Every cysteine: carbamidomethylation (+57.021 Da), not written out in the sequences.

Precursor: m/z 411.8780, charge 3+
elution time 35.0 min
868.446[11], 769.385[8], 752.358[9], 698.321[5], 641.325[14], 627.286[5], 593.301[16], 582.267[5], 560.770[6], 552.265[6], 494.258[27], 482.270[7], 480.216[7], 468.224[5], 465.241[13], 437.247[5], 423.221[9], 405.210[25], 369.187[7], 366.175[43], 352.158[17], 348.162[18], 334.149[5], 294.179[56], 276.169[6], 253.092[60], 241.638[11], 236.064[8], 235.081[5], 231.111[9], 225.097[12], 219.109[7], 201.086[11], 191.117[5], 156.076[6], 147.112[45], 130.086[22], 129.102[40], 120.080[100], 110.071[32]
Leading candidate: LDHVQFAEFK
How sure: secure, 99%
PTMs: none | Precursor mass error: -5.5 ppm | Share of listed intensity explained: 88% | Bonds covered: 8 of 9 | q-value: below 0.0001 | Neutral mass: 1232.612 Da
What each peak is: 120.08 is imm F, 253.09 is int(DH), 294.18 is y(2), 147.11 is y(1), 366.18 is b(3), 129.10 is y(1)-H2O, 110.07 is imm H, 494.26 is y(4), 405.21 is y(3)-H2O, 130.09 is y(1)-NH3, 348.16 is b(3)-H2O, 352.16 is int(DHV), 593.30 is b(5), 641.33 is y(5), 465.24 is b(4), 225.10 is int(DH-CO), 201.09 is int(AE), 868.45 is y(7), 423.22 is y(3), 752.36 is y(6)-NH3, 769.39 is y(6), 480.22 is int(DHVQ), 219.11 is int(FA), 276.17 is y(2)-H2O, 560.77 is y(9)++, 437.25 is a(4), 191.12 is int(FA-CO)

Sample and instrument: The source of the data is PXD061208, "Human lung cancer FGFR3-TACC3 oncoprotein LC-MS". Origin (species): Homo sapiens. RIPA lysis, anti-FLAG M2 bead immunoprecipitation, FASP trypsin digestion; nanoLC (C18, 60 min gradient) on Orbitrap Exploris 480 with FAIMS (-40/-60 V), DDA HCD, label-free. Conditions of this sample: strain: A549; material: cell lysate immunoprecipitate; extract: anti-FLAG immunoprecipitation. Cleaved with trypsin. Precursors were fragmented using HCD; instrument: Orbitrap Exploris 480.